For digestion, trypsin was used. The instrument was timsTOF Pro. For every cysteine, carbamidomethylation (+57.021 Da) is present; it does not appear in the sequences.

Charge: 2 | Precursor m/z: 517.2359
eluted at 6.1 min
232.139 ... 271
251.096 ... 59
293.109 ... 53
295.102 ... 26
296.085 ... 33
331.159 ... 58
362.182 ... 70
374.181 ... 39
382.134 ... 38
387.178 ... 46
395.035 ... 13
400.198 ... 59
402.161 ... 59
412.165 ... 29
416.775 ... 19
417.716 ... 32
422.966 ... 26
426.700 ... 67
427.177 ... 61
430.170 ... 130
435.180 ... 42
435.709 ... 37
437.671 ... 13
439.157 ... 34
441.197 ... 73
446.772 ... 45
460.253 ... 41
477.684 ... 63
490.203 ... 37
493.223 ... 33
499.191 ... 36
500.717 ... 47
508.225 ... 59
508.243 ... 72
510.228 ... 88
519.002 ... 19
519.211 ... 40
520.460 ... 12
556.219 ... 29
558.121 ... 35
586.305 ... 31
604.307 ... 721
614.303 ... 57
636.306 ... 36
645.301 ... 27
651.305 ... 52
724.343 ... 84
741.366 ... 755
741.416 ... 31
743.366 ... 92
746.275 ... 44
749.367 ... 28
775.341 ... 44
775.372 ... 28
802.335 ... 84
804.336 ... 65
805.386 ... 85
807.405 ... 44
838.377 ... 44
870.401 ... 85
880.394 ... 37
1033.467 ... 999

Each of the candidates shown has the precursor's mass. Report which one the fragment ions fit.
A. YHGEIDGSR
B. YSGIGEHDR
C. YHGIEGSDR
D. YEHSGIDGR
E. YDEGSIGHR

Answer: D

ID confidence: 95%
What each peak is: 232.139 -> y2, 293.109 -> b2, 362.182 -> y7-H2O^2+, 412.165 -> b3-H2O, 426.700 -> y8-H2O^2+, 430.170 -> b3, 435.709 -> y8^2+, 460.253 -> y4, 499.191 -> b4-H2O, 508.225 -> precursor-H2O^2+, 556.219 -> b5-H2O, 586.305 -> y6-H2O, 604.307 -> y6, 724.343 -> y7-NH3, 741.366 -> y7, 802.335 -> b7, 870.401 -> y8, 1033.467 -> precursor